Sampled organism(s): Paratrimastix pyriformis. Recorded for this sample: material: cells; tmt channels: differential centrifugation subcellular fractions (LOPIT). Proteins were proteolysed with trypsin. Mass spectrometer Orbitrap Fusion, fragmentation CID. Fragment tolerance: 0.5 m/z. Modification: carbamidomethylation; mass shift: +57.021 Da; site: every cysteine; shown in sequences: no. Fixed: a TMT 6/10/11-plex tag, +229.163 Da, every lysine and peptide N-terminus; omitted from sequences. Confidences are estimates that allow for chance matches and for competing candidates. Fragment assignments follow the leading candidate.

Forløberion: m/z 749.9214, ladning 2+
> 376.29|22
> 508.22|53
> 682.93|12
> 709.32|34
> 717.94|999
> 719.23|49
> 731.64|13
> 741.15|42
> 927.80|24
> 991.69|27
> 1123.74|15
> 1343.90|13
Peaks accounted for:
- 376.29: y1
- 731.64: y4
- 991.69: y6
- 508.22: b2
- 1123.74: b7
- 741.15: prec-18^2+
Candidate peptides:
1) YDM[+15.9949]LNQIK: highly likely, 90%
Mods: oxidation on M3 | Elemental formula: C61[13C]8H113N13[15N]2O19S | Precursor error: +1.0 ppm | Protein's organism: Paratrimastix pyriformis | Measured neutral mass: 1497.828 Da